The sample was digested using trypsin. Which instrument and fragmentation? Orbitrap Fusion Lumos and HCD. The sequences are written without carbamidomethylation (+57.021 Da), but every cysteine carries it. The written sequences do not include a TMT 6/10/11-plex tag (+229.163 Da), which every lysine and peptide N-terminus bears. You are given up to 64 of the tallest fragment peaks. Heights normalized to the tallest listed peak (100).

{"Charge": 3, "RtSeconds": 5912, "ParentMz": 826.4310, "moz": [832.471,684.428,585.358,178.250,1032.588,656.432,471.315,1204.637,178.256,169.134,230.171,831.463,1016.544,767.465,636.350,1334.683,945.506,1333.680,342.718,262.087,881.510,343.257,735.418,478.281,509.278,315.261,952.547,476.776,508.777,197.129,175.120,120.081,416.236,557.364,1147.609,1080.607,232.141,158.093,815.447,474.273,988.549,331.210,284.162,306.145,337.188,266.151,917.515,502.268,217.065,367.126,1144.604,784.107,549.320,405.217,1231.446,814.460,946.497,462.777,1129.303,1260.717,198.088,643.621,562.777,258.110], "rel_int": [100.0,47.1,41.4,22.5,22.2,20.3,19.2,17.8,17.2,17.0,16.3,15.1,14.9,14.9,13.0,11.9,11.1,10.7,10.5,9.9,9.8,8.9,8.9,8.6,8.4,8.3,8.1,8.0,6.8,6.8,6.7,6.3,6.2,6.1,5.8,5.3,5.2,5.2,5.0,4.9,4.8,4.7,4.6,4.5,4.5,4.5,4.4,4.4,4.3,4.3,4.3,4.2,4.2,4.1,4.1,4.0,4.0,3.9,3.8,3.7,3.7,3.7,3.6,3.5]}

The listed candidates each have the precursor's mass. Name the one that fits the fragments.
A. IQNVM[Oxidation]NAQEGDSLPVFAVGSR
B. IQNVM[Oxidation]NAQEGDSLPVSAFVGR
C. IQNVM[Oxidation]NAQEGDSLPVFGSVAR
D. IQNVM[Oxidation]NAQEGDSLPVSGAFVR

Choice B (IQNVM[Oxidation]NAQEGDSLPVSAFVGR). In terms of matched b and y ions, the counts are 16 for A, 20 for B, 16 for C and 17 for D.

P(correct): 99%
Labelled peaks: y8 at 832.47, b4 at 684.43, b3 at 585.36, y10 at 1032.59, a4 at 656.43, b2 at 471.32, y12 at 1204.64, internal-PV-CO at 169.13, whole tag at 230.17, b5 at 831.46, b7 at 1016.54, b5-CH4SO at 767.47, y6 at 636.35, y13 13C at 1334.68, b6 at 945.51, y13 at 1333.68, internal-M[Oxidation]N at 262.09, b6-CH4SO at 881.51, b1 at 343.26, y7 at 735.42, y4 at 478.28, a1 at 315.26, b7-CH4SO at 952.55, internal-PV at 197.13, y1 at 175.12, imm F at 120.08, a3 at 557.36, y11 at 1147.61, b8-CH4SO at 1080.61, y2 at 232.14, y1-NH3 at 158.09, y8-NH3 at 815.45, a7 at 988.55, y3 at 331.21, internal-PVS at 284.16, internal-SAF at 306.15, internal-PVS-H2O at 266.15, a6 at 917.52, internal-PVSAF at 502.27, b8 at 1144.60, y5 at 549.32, internal-VSAF at 405.22, y8-H2O at 814.46, internal-QE at 258.11